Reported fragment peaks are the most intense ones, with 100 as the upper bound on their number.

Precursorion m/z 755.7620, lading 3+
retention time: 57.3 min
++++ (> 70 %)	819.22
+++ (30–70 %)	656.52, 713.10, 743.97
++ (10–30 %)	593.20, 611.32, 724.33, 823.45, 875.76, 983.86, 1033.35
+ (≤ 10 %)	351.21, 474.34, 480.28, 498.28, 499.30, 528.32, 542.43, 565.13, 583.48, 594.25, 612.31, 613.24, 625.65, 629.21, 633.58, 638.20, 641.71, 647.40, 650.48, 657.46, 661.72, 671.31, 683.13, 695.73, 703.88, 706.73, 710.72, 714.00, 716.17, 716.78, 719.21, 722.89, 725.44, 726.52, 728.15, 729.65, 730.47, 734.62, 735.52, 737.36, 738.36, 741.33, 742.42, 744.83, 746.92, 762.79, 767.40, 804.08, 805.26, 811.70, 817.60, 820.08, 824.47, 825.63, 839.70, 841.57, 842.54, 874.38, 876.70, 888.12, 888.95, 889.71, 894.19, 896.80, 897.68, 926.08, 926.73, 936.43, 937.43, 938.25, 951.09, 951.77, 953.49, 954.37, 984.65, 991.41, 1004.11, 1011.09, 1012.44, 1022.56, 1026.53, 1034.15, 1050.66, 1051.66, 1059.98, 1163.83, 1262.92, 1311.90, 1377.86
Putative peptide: EAVDTLIVIPNDRILEIVDK
Reliability: 99%
Calculated monoisotopic mass: 2264.2628 Da
Precursor error: +0.6 ppm
From protein: Cell division protein FtsZ (ftsZ, P17865)
Location: 156-175
Protein's organism: Bacillus subtilis
Neutral mass: 2264.264 Da
Fragment assignments: 656.52 -> y11++ | 713.10 -> y12++ | 762.79 -> y13++ | 819.22 -> y14++ | 875.76 -> y15++ | 926.08 -> y16++ | 983.86 -> y17++ | 1033.35 -> y18++ | 629.21 -> b6 | 742.42 -> b7 | 954.37 -> b9 | 896.80 -> b16++ | 498.28 -> b5-H2O | 611.32 -> b6-H2O | 724.33 -> b7-H2O | 499.30 -> b5-H2O M+1 | 612.31 -> b6-H2O M+1 | 725.44 -> b7-H2O M+1

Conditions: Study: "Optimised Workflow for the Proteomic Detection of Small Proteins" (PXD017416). The sample is from Bacillus subtilis subsp. subtilis str. 168. The sample: strain: 168 trp+; material: cells (intracellular proteins); extract: Lys-C digest; method: LTQ Orbitrap Elite, CID. Dissociation method: CID. Fragment masses are of low resolution, good to about 0.5 m/z.